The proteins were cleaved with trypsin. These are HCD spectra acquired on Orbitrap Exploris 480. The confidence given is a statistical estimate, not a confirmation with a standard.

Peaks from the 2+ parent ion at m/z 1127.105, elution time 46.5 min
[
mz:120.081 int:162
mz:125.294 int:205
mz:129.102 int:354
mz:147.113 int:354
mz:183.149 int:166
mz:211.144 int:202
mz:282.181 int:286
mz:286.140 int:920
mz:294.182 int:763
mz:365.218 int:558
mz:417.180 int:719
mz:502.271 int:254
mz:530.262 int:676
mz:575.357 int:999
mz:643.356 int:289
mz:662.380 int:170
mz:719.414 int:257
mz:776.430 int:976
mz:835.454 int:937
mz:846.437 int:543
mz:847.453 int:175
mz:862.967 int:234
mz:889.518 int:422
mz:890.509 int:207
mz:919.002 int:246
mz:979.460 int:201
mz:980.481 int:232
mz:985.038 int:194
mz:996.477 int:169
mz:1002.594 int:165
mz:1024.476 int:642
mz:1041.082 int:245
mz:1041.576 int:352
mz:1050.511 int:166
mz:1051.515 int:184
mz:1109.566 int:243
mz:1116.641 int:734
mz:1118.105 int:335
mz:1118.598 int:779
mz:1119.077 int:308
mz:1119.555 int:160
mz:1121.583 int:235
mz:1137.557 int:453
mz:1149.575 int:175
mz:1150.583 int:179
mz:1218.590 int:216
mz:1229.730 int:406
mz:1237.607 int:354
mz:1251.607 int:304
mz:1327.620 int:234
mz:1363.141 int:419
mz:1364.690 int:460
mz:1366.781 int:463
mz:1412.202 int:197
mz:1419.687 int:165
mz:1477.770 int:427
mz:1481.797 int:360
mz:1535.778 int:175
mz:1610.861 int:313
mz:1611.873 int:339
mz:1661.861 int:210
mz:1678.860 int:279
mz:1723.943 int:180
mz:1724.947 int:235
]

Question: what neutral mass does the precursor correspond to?
Neutral mass: 2252.195 Da; formula: (m/z − 1.00728) × 2.

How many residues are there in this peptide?
The peptide is 21 residues long.

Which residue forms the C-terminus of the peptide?
It is lysine (K).

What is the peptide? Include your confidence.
{"GDIMLLEDHINLLGGSPLAFK": "99%"}

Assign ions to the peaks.
* 147.113 = y1 +K
* 294.182 = y2 +F
* 365.218 = y3 +A
* 575.357 = y5 +PL
* 662.380 = y6 +S
* 719.414 = y7 +G
* 776.430 = y8 +G
* 889.518 = y9 +L
* 1002.594 = y10 +L
* 1116.641 = y11 +N
* 1229.730 = y12 +I
* 1366.781 = y13 +H
* 1481.797 = y14 +D
* 1610.861 = y15 +E
* 1723.943 = y16 +L
* 919.002 = y17^2 +L
* 1041.082 = y19^2 +IM
* 286.140 = b3 +GDI
* 417.180 = b4 +M
* 530.262 = b5 +L
* 643.356 = b6 +L
* 1024.476 = b9 +EDH
* 1137.557 = b10 +I
* 1251.607 = b11 +N
* 1364.690 = b12 +L
* 1477.770 = b13 +L
* 1678.860 = b16 +GGS
* 129.102 = y1-18
* 1119.555 = b10-18
* 502.271 = a5
* 996.477 = a9
* 1109.566 = a10
* 1118.105 = precursor-18^2
* 1118.598 = precursor-17^2
* 183.149 = int PL-28
* 211.144 = int PL
* 282.181 = int PLA
* 120.081 = immonium F
* 1041.576 = y19^2+i
* 1611.873 = y15+i
* 1724.947 = y16+i

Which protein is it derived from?
Purine nucleoside phosphorylase (Celly_0806, F0RCG1, Cellulophaga lytica), residues 123 to 143.

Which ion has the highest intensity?
At m/z 575.357 the ion is y5, which denotes the last 5 residues (PLAFK), charge 1+.

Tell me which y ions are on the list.
y1, y2, y3, y5, y6, y7, y8, y9, y10, y11, y12, y13, y14, y15, y16, y17 and y19.

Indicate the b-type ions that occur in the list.
b3, b4, b5, b6, b9, b10, b11, b12, b13 and b16.